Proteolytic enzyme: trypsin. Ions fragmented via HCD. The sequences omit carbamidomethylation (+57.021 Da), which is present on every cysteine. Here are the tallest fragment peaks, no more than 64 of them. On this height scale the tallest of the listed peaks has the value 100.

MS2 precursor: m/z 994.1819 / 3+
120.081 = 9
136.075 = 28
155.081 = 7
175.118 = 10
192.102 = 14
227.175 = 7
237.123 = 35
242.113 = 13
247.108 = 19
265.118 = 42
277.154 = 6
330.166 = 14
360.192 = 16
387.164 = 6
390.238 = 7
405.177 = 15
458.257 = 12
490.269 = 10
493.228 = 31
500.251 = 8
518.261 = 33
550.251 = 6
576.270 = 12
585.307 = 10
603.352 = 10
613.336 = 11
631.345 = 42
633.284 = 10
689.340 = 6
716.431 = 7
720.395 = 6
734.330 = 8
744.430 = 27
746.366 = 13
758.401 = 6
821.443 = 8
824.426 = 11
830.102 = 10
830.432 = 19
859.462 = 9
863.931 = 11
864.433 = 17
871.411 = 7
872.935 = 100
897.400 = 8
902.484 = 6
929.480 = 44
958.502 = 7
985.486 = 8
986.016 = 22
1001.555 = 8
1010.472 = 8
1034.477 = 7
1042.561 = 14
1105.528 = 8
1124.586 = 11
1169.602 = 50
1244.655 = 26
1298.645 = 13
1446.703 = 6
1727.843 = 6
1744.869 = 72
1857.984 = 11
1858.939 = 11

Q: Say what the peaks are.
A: 175.118 -> y1; 720.395 -> y6; 821.443 -> y7; 958.502 -> y8; 1169.602 -> y10; 585.307 -> y10++; 1298.645 -> y11; 824.426 -> y14++; 1744.869 -> y15; 872.935 -> y15++; 1857.984 -> y16; 929.480 -> y16++; 986.016 -> y17++; 1042.561 -> y18++; 1244.655 -> y22++; 265.118 -> b2; 493.228 -> b4; 734.330 -> b7; 897.400 -> b8; 1010.472 -> b9; 1727.843 -> y15-NH3; 863.931 -> y15-H2O++; 864.433 -> y15-NH3++; 247.108 -> b2-H2O; 360.192 -> b3-H2O; 237.123 -> a2; 155.081 -> internal-PG; 227.175 -> internal-LI; 242.113 -> internal-PGS; 277.154 -> internal-YL; 330.166 -> internal-TLD; 390.238 -> internal-YLI; 405.177 -> internal-PGSY; 518.261 -> internal-PGSYL; 631.345 -> internal-PGSYLI; 120.081 -> imm F; 136.075 -> imm Y

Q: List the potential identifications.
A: YTLDPGSYLIIPTTFEPNHTGEFIVR (very likely)